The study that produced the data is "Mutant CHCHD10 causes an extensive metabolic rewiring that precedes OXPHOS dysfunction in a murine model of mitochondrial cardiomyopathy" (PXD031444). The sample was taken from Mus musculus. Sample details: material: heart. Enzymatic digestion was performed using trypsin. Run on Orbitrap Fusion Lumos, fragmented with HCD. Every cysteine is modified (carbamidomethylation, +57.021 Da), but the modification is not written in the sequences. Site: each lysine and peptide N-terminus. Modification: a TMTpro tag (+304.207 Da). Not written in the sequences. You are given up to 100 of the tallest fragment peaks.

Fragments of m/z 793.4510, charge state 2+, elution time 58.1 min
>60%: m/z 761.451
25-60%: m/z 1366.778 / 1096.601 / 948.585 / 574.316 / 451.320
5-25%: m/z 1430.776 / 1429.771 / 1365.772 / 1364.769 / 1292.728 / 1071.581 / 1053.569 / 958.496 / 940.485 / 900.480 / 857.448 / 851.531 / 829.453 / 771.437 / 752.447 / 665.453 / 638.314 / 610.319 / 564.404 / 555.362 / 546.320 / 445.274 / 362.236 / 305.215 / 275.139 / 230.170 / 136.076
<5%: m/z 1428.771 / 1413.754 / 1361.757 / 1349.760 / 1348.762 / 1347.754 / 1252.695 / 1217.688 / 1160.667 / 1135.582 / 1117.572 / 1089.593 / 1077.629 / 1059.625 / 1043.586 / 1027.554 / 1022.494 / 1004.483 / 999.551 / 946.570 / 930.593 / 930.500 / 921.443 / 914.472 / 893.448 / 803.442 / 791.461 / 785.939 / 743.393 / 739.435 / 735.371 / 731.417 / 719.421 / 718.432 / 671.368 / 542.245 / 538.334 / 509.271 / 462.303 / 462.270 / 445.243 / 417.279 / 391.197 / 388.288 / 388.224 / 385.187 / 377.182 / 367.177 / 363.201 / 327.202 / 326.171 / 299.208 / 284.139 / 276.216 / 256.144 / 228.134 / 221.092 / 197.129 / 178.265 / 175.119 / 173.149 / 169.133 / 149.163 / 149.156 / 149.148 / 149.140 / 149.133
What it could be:
1. GM[Oxidation]EPWTLK	99%
Protein match: Electron transfer flavoprotein-ubiquinone oxidoreductase, mitochondrial (Etfdh, Q921G7) | Protein positions: 479-486
Fragment ions: 451.320 = y1 | 564.404 = y2 | 665.453 = y3 | 851.531 = y4 | 948.585 = y5 | 1077.629 = y6 | 362.236 = b1 | 509.271 = b2 | 638.314 = b3 | 735.371 = b4 | 921.443 = b5 | 1022.494 = b6 | 1135.582 = b7 | 1059.625 = y6-H2O | 1160.667 = y7-CH4SO | 445.274 = b2-CH4SO | 574.316 = b3-CH4SO | 671.368 = b4-CH4SO | 857.448 = b5-CH4SO | 958.496 = b6-CH4SO | 1004.483 = b6-H2O | 1071.581 = b7-CH4SO | 1117.572 = b7-H2O | 610.319 = a3 | 893.448 = a5 | 761.451 = precursor-CH4SO^2+ | 367.177 = internal PWT-H2O | 385.187 = internal PWT | 305.215 = tag ion